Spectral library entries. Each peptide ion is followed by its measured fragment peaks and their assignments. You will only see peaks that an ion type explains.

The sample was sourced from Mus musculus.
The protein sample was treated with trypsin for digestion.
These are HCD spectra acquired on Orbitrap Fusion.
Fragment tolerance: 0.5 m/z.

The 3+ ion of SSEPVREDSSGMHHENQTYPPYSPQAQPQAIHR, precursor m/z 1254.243
```text
  175.09 12 [y1 or b2]
  312.15 11 [y2]
  425.17 10 [y3]
  496.35 6 [y4]
  624.59 6 [y5]
  721.43 27 [y6]
  795.69 74 [y14++]
  833.58 15 [b15++]
  900.39 24 [b8]
  954.63 32 [b17++ or y25+++]
  996.11 23 [b18-H2O++]
  1077.69 31 [b19-H2O++]
  1086.77 100 [b19++]
  1135.26 23 [b20++]
  1145.68 20 [y10]
  1181.92 34 [y20++]
  1248.37 36 [precursor-H2O+++]
  1399.62 10 [b13]
  1431.29 9 [y25++]
  1589.82 8 [y14]
```
Confidence: confident, 99%

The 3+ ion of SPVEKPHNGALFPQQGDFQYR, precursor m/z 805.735
```text
  157.11 15 [a2 or y1-H2O]
  185.12 17 [b2]
  284.19 13 [b3]
  413.23 13 [b4]
  509.52 49 [b10++]
  565.78 30 [b11++]
  569.75 43 [y9++]
  613.46 23 [y4]
  639.35 15 [b12++]
  643.54 24 [y10++]
  785.39 30 [y6]
  799.83 28 [precursor-H2O+++]
  835.66 16 [b16-H2O++]
  913.49 33 [y7]
  914.40 19 [y7 iso1]
  1041.50 15 [y8]
  1066.93 13 [y18++]
  1130.65 11 [b11]
  1138.57 100 [y9]
  1139.54 59 [y9 iso1]
  1277.71 30 [b12]
  1278.72 22 [b12 iso1]
  1285.60 12 [y10]
  1286.61 11 [y10 iso1]
```
Confidence: confident, 99%

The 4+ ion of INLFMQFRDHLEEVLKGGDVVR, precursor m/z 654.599
```text
  120.23 2 [F immonium]
  175.09 5 [y1]
  200.17 10 [a2]
  211.15 7 [b2-NH3]
  228.15 30 [b2]
  341.25 7 [b3]
  365.83 6 [y7++]
  373.28 8 [y3]
  422.43 4 [y8++]
  536.45 4 [y10++]
  545.35 3 [y5]
  602.43 30 [y6]
  603.40 10 [y6 iso1]
  710.52 53 [y18+++ or b18+++]
  730.45 16 [y7]
  797.24 100 [y20+++]
  834.97 56 [y21+++]
  843.52 10 [y8]
  942.62 4 [y9]
  1071.60 3 [y10]
  1072.57 2 [y10 iso1]
  1138.35 4 [y19++]
  1165.56 1 [b9]
  1200.68 3 [y11]
  1201.68 2 [y11 iso1]
```
Confidence: confident, 99%